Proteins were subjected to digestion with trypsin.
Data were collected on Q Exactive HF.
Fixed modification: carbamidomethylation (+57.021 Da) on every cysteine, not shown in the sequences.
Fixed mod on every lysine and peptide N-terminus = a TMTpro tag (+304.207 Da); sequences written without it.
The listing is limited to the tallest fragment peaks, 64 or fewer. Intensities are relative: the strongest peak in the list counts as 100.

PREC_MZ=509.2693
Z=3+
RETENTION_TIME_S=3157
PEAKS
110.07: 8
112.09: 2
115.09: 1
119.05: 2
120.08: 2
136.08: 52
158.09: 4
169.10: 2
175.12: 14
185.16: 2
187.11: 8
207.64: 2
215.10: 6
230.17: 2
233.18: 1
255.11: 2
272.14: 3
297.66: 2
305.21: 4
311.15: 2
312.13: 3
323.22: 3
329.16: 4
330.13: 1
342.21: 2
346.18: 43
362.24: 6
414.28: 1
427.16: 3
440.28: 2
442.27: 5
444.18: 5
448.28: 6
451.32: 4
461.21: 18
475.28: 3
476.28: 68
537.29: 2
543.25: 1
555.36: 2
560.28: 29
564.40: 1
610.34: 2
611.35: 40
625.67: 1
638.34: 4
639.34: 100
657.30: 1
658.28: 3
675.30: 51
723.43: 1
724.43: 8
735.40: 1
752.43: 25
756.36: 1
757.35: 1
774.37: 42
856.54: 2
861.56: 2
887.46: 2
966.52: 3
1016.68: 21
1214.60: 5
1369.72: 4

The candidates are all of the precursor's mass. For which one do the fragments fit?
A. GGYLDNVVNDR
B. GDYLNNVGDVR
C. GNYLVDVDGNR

Choice C (GNYLVDVDGNR). Match counts for b and y ions: 2 for A, 2 for B and 12 for C.

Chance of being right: 0.99
Marked peaks: Imm-R-17 112.09; Imm-Y 136.08; y1-17 158.09; y1 175.12; internal-VD-28 187.11; internal-VD 215.10; y2-17 272.14; whole tag 305.21; y3-17 329.16; internal-DVD 330.13; y3 346.18; b1 362.24; y4-17 444.18; a2 448.28; y4 461.21; b2 476.28; y5-17 543.25; y5 560.28; a3 611.35; b3 639.34; y6-18 657.30; y6-17 658.28; y6 675.30; a4 724.43; b4-17 735.40; b4 752.43; y7-18 756.36; y7-17 757.35; y7 774.37; y8 887.46; b6 966.52